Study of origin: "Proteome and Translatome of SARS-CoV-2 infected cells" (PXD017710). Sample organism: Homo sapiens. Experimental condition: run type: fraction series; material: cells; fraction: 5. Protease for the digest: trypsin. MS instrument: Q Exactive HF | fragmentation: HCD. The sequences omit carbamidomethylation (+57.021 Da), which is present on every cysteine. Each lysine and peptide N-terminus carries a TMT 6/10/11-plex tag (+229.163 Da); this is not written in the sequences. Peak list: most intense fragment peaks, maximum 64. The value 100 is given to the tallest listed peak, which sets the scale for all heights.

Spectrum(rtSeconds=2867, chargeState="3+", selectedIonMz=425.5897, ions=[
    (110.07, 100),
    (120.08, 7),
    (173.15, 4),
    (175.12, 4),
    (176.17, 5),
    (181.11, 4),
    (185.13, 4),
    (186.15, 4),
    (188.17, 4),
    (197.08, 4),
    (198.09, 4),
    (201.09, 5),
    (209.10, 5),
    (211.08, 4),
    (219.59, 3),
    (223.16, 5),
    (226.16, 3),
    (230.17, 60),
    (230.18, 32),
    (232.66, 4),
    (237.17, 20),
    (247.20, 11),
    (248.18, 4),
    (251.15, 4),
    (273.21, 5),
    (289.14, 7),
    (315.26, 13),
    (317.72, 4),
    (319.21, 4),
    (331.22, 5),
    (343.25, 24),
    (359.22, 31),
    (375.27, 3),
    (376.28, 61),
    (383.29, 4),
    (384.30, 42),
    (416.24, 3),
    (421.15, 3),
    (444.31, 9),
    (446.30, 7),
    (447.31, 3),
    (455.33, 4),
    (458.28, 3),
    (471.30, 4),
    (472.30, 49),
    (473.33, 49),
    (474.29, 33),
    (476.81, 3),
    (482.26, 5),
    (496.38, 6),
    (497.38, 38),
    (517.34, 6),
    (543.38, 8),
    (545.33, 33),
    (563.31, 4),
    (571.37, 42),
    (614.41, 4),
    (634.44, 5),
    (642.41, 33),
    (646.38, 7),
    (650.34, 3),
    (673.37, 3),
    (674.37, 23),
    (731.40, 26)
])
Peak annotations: 230.17 cleaved tag | 237.17 y2²⁺ | 315.26 a1 | 343.25 b1 | 376.28 y1 | 446.30 a2 | 473.33 y2 | 474.29 b2 | 517.34 a3 | 545.33 b3 | 646.38 a4 | 674.37 b4 | 731.40 b5
Ranking:
#1 LMAEGAPK - confident
Modified residues: only the fixed ones | Chemical formula: C51[13C]8H101N11[15N]2O15S | Bonds covered: 7 of 7 | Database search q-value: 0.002 | Protein match: Neural cell adhesion molecule L1 (L1CAM, P32004) | Residues: 130-137 | Species: Homo sapiens | Order not shown by the fragments: none